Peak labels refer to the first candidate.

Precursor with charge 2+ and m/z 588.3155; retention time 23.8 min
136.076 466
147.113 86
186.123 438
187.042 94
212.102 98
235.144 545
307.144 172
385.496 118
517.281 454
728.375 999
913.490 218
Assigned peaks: y_1 +K at 147.113; y_2 +C(+57.02) at 307.144; y_4 +PI at 517.281; y_6 +PN at 728.375; y_8 +GK at 913.490; a_2 at 235.144; int GK at 186.123; int PN at 212.102; imm(Y) at 136.076
Candidates, best first: {"VYGKPNPIC(+57.02)K": "high"}
Calculated mass: 1174.6169 Da
Mass error: -0.4 ppm
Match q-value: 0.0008
Protein's organism: Mus musculus
Residues whose order the peaks leave open: V1-Y2, G3-K4, P5-N6, P7-I8

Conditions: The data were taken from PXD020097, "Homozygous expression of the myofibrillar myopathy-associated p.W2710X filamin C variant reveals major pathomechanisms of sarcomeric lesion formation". Organism(s): Mus musculus. The study examines homozygous knock-in mice carrying the myofibrillar myopathy-associated filamin C p.W2711X truncation to uncover mechanisms of sarcomeric lesion formation. Type I and type II fibers were laser-microdissected from soleus muscle of homozygous and wild-type mice and compared by label-free spectral-counting proteomics. Experimental condition: material: soleus muscle fiber sarcoplasm, laser-microdissected; extract: tryptic digest. The proteins were cleaved with trypsin. Recorded on Q Exactive.